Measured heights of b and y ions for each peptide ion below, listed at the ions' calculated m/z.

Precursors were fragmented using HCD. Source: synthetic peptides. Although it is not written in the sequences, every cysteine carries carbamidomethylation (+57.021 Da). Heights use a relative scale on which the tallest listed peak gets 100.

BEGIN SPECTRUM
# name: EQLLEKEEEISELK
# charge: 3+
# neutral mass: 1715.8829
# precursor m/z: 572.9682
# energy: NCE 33
│ Product m/z │ I │ annotation │
│ 147.113 │ 45 │ y1 │
│ 258.108 │ 42 │ b2 │
│ 260.197 │ 73 │ y2 │
│ 295.181 │ 5 │ y5 2+ │
│ 371.193 │ 6 │ b3 │
│ 389.239 │ 12 │ y3 │
│ 476.271 │ 83 │ y4 │
│ 552.793 │ 92 │ y9 2+ │
│ 589.356 │ 54 │ y5 │
│ 617.314 │ 64 │ y10 2+ │
│ 673.856 │ 99 │ y11 2+ │
│ 718.398 │ 45 │ y6 │
│ 730.398 │ 100 │ y12 2+ │
│ 847.441 │ 42 │ y7 │
│ 976.483 │ 65 │ y8 │
│ 1104.578 │ 24 │ y9 │
│ 1128.542 │ 3 │ b9 │
│ 1233.621 │ 17 │ y10 │
END SPECTRUM

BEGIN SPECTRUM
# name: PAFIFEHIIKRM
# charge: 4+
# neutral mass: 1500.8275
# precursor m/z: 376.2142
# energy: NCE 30
│ Product m/z │ I │ annotation │
│ 169.097 │ 93 │ b2 │
│ 306.159 │ 16 │ y2 │
│ 316.166 │ 98 │ b3 │
│ 358.536 │ 5 │ y8 3+ │
│ 399.244 │ 100 │ y6 2+ │
│ 429.250 │ 18 │ b4 │
│ 434.254 │ 40 │ y3 │
│ 463.766 │ 40 │ y7 2+ │
│ 537.300 │ 72 │ y8 2+ │
│ 547.338 │ 89 │ y4 │
│ 576.318 │ 5 │ b5 │
│ 593.842 │ 26 │ y9 2+ │
│ 660.423 │ 78 │ y5 │
│ 667.376 │ 8 │ y10 2+ │
│ 797.481 │ 23 │ y6 │
│ 926.524 │ 9 │ y7 │
END SPECTRUM

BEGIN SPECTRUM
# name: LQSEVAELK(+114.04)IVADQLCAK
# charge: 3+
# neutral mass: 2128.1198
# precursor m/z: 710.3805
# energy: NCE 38
│ Product m/z │ I │ annotation │
│ 147.113 │ 14 │ y1 │
│ 218.150 │ 16 │ y2 │
│ 242.150 │ 77 │ b2 │
│ 329.182 │ 14 │ b3 │
│ 378.181 │ 80 │ y3 │
│ 458.225 │ 7 │ b4 │
│ 491.265 │ 38 │ y4 │
│ 509.273 │ 2 │ y9 2+ │
│ 557.293 │ 8 │ b5 │
│ 619.323 │ 42 │ y5 │
│ 628.330 │ 4 │ b6 │
│ 686.884 │ 3 │ y11 2+ │
│ 734.350 │ 46 │ y6 │
│ 757.373 │ 8 │ b7 │
│ 805.387 │ 100 │ y7 │
│ 870.457 │ 5 │ b8 │
│ 904.456 │ 94 │ y8 │
│ 1017.540 │ 60 │ y9 │
│ 1112.595 │ 2 │ b9 │
│ 1259.678 │ 18 │ y10 │
│ 1372.762 │ 8 │ y11 │
│ 1501.804 │ 5 │ y12 │
│ 1572.841 │ 5 │ y13 │
END SPECTRUM

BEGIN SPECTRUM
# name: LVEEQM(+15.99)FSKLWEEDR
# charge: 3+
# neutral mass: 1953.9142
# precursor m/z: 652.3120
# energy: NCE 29
│ Product m/z │ I │ annotation │
│ 175.119 │ 10 │ y1 │
│ 213.160 │ 24 │ b2 │
│ 290.146 │ 6 │ y2 │
│ 342.202 │ 3 │ b3 │
│ 419.188 │ 6 │ y3 │
│ 531.764 │ 3 │ y8 2+ │
│ 548.231 │ 12 │ y4 │
│ 605.299 │ 4 │ y9 2+ │
│ 678.816 │ 9 │ y10 2+ │
│ 734.310 │ 27 │ y5 │
│ 742.846 │ 11 │ y11 2+ │
│ 807.367 │ 21 │ y12 2+ │
│ 847.394 │ 15 │ y6 │
│ 871.888 │ 100 │ y13 2+ │
│ 921.422 │ 29 │ y14 2+ │
│ 975.489 │ 5 │ y7 │
│ 1062.521 │ 9 │ y8 │
│ 1209.590 │ 6 │ y9 │
│ 1221.618 │ 1 │ b10 │
│ 1356.625 │ 1 │ y10 │
END SPECTRUM

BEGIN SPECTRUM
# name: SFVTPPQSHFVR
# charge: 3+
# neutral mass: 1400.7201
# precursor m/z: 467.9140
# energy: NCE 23
│ Product m/z │ I │ annotation │
│ 235.108 │ 26 │ b2 │
│ 323.177 │ 3 │ y5 2+ │
│ 334.176 │ 6 │ b3 │
│ 435.224 │ 3 │ b4 │
│ 435.733 │ 8 │ y7 2+ │
│ 484.259 │ 100 │ y8 2+ │
│ 534.783 │ 43 │ y9 2+ │
│ 584.317 │ 15 │ y10 2+ │
│ 870.458 │ 6 │ y7 │
│ 967.511 │ 3 │ y8 │
END SPECTRUM

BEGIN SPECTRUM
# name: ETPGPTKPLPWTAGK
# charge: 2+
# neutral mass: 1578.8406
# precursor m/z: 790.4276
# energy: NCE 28
│ Product m/z │ I │ annotation │
│ 147.113 │ 2 │ y1 │
│ 204.134 │ 6 │ y2 │
│ 231.098 │ 2 │ b2 │
│ 275.171 │ 5 │ y3 │
│ 376.219 │ 5 │ y4 │
│ 598.345 │ 6 │ y11 2+ │
│ 626.856 │ 4 │ y12 2+ │
│ 659.351 │ 8 │ y6 │
│ 675.382 │ 100 │ y13 2+ │
│ 725.906 │ 7 │ y14 2+ │
│ 869.488 │ 14 │ y8 │
│ 921.504 │ 2 │ b9 │
│ 997.583 │ 2 │ y9 │
│ 1195.683 │ 3 │ y11 │
│ 1204.636 │ 1 │ b11 │
│ 1252.705 │ 2 │ y12 │
│ 1349.758 │ 4 │ y13 │
│ 1376.721 │ 1 │ b13 │
END SPECTRUM

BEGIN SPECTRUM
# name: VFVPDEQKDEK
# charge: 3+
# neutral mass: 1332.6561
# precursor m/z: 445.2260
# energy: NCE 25
│ Product m/z │ I │ annotation │
│ 147.113 │ 2 │ y1 │
│ 247.144 │ 30 │ b2 │
│ 276.155 │ 12 │ y2 │
│ 346.213 │ 2 │ b3 │
│ 391.182 │ 1 │ y3 │
│ 446.206 │ 2 │ y7 2+ │
│ 494.733 │ 100 │ y8 2+ │
│ 544.267 │ 52 │ y9 2+ │
│ 617.801 │ 12 │ y10 2+ │
│ 647.336 │ 1 │ y5 │
│ 776.378 │ 3 │ y6 │
│ 891.405 │ 5 │ y7 │
│ 988.458 │ 15 │ y8 │
END SPECTRUM

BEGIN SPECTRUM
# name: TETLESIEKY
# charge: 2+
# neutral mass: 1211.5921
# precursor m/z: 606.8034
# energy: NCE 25
│ Product m/z │ I │ annotation │
│ 182.081 │ 73 │ y1 │
│ 231.098 │ 61 │ b2 │
│ 310.176 │ 23 │ y2 │
│ 332.145 │ 20 │ b3 │
│ 439.219 │ 8 │ y3 │
│ 491.758 │ 5 │ y8 2+ │
│ 574.272 │ 7 │ b5 │
│ 639.335 │ 16 │ y5 │
│ 768.377 │ 28 │ y6 │
│ 881.461 │ 23 │ y7 │
│ 903.431 │ 9 │ b8 │
│ 982.509 │ 100 │ y8 │
│ 1111.552 │ 6 │ y9 │
END SPECTRUM

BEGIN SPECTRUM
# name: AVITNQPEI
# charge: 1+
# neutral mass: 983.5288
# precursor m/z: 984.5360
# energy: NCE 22
│ Product m/z │ I │ annotation │
│ 284.197 │ 4 │ b3 │
│ 358.197 │ 20 │ y3 │
│ 385.245 │ 7 │ b4 │
│ 486.256 │ 13 │ y4 │
│ 499.287 │ 8 │ b5 │
│ 600.299 │ 7 │ y5 │
│ 627.346 │ 100 │ b6 │
│ 701.346 │ 13 │ y6 │
│ 724.399 │ 3 │ b7 │
│ 814.430 │ 11 │ y7 │
│ 853.441 │ 6 │ b8 │
END SPECTRUM

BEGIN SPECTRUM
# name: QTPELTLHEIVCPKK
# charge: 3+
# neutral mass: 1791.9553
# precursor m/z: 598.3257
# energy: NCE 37
│ Product m/z │ I │ annotation │
│ 147.113 │ 81 │ y1 │
│ 230.114 │ 32 │ b2 │
│ 275.208 │ 38 │ y2 │
│ 372.261 │ 91 │ y3 │
│ 505.776 │ 67 │ y8 2+ │
│ 532.291 │ 57 │ y4 │
│ 612.842 │ 25 │ y10 2+ │
│ 631.360 │ 63 │ y5 │
│ 669.384 │ 42 │ y11 2+ │
│ 733.905 │ 36 │ y12 2+ │
│ 744.444 │ 54 │ y6 │
│ 782.432 │ 57 │ y13 2+ │
│ 783.425 │ 11 │ b7 │
│ 873.486 │ 100 │ y7 │
│ 1010.545 │ 91 │ y8 │
│ 1123.629 │ 11 │ y9 │
│ 1224.677 │ 13 │ y10 │
END SPECTRUM